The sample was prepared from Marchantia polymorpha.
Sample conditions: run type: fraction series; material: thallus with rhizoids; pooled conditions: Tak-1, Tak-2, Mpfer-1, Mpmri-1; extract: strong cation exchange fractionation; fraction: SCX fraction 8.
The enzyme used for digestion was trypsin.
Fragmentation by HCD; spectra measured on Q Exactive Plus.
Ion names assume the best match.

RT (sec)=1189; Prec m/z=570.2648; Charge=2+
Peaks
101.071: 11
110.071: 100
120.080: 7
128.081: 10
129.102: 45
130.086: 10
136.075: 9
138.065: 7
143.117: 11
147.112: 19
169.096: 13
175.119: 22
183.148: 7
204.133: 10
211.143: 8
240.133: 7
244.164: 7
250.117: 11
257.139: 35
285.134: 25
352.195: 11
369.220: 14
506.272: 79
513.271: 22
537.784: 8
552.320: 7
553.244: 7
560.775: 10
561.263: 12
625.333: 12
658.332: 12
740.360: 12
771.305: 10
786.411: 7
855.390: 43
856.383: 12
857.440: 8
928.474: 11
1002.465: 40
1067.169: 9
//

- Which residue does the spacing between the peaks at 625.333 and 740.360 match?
  That is a gap of 115.027, so it matches aspartate (D) (residue mass 115.027).

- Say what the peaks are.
  y1+: 175.119
y3+: 369.220
y5+: 625.333
y6+: 740.360
y7+: 855.390
y8+: 1002.465
b2+: 285.134
b6+: 771.305
y3-NH3+: 352.195
a2+: 257.139
precursor-H2O++: 561.263
Imm-Q: 101.071
Imm-H: 110.071
Imm-F: 120.080

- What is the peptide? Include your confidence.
  - HFDDQQPPR (prob. 0.99)

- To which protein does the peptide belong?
  Uncharacterized protein (AXG93_3271s1230, A0A176VMT5), residues 63 to 71.